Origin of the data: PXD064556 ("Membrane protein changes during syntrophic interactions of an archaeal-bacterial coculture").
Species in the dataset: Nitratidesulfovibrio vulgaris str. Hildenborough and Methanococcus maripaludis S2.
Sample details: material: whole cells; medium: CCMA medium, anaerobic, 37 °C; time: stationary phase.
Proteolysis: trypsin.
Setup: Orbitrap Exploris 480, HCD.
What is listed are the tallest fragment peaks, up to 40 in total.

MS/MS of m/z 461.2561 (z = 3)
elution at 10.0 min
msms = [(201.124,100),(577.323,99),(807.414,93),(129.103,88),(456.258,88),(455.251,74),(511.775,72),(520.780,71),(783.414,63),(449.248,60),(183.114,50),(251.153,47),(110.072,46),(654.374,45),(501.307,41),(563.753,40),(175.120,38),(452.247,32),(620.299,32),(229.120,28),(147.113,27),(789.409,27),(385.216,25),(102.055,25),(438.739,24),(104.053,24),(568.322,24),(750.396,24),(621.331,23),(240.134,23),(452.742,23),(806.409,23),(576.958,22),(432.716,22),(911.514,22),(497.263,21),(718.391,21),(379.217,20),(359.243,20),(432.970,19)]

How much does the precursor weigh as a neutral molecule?
1380.746 Da, which is the difference m/z − 1.00728 multiplied by 3.

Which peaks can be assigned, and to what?
175.12: y_1 +R
359.24: y_3 +AL
654.37: y_6 +GHT
783.41: y_7 +E
911.51: y_8 +K
456.26: y_8 2+
520.78: y_9 2+ +E
577.32: y_10 2+ +L
385.22: y_10 3+
229.12: b_2 +EV
511.78: y_9-H2O 2+
568.32: y_10-H2O 2+
102.06: a_1
201.12: a_2
455.25: prec-H2O 3+
110.07: imm H

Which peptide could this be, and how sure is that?
EVLEKEGHTALR - 99%